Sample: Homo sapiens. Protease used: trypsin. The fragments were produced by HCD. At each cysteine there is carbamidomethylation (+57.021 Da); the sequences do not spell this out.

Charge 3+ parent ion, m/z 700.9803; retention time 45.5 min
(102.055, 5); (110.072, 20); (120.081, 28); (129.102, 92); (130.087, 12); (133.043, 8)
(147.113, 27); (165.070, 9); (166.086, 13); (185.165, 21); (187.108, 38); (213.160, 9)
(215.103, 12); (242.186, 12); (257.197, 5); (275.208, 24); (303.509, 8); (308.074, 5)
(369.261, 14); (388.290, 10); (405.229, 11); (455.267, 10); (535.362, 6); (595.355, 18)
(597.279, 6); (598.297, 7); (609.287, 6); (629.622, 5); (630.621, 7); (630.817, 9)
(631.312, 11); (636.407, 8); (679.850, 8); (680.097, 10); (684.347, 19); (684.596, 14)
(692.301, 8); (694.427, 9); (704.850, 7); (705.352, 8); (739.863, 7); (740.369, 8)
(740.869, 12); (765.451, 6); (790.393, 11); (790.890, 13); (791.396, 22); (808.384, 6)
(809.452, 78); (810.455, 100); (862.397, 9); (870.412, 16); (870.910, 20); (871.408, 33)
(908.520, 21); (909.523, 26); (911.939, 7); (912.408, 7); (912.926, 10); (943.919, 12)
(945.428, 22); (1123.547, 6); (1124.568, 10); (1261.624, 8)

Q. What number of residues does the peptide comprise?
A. 17 residues long.

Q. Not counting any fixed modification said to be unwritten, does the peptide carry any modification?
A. Yes. Reportable: oxidation on M3.

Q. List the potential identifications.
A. DVM[Oxidation]CTAFHDNEETFLKK [99%]

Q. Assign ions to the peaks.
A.
* 102.055 = immonium E
* 110.072 = immonium H
* 120.081 = immonium F
* 129.102 = y1-H2O
* 130.087 = y1-NH3
* 133.043 = immonium C(cam)
* 147.113 = y1
* 187.108 = a2
* 215.103 = b2
* 257.197 = y2-H2O
* 275.208 = y2
* 388.290 = y3
* 535.362 = y4
* 629.622 = y15+++
* 630.817 = y10++
* 636.407 = y5
* 739.863 = y12++
* 740.369 = y12++ 13C
* 740.869 = y12++ 13C2
* 765.451 = y6
* 790.393 = y13++
* 790.890 = y13++ 13C
* 791.396 = y13++ 13C2
* 870.412 = y14++
* 870.910 = y14++ 13C
* 871.408 = y14++ 13C2
* 943.919 = y15++